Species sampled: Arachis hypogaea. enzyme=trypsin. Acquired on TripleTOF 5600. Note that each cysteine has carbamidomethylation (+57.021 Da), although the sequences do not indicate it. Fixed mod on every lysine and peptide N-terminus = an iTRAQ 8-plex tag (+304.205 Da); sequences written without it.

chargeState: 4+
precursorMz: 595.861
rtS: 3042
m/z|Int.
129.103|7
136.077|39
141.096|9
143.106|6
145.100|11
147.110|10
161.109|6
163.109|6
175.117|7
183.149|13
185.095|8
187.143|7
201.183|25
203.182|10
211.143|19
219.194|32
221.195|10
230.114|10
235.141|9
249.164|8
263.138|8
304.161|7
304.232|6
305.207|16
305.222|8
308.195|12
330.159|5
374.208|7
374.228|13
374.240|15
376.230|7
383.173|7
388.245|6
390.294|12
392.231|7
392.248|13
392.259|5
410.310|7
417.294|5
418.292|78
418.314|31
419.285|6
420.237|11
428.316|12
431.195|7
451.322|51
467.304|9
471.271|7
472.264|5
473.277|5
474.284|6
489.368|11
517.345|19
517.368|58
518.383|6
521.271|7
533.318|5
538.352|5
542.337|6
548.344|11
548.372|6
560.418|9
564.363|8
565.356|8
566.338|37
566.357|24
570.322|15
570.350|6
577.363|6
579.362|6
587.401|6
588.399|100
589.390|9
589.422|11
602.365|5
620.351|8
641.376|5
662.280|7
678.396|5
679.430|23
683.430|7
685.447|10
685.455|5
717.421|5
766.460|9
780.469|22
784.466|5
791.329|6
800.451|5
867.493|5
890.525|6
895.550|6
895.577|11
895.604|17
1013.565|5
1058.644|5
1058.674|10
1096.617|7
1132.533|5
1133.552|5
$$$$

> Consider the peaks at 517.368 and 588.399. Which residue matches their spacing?
With a residue mass of 71.037, alanine (A) matches the gap of 71.031.

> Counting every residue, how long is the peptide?
Length: 16 residues.

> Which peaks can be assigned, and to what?
ion	m/z
Y immonium	136.077
internal PPL	308.195
internal PLY	374.208
a1	390.294
b1	418.292
y1	451.322
internal PLYV	473.277
a2	489.368
b2	517.368
y2-H2O	548.344
a3	560.418
y2	566.338
b3	588.399
y3	679.430
b4	685.455
y4	780.469
y5-H2O	890.525
b6	895.604
b7	1058.644

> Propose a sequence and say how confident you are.
LVAPPLYVLTTQTLDK
Estimated confidence: 99%
Competing matches: none close

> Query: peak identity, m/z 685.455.
The ion at m/z 685.455 is b4, corresponding to the first 4 residues (LVAP), charge 1+.

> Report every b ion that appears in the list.
b1, b2, b3, b4, b6 and b7.

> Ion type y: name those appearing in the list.
y1, y2, y3 and y4.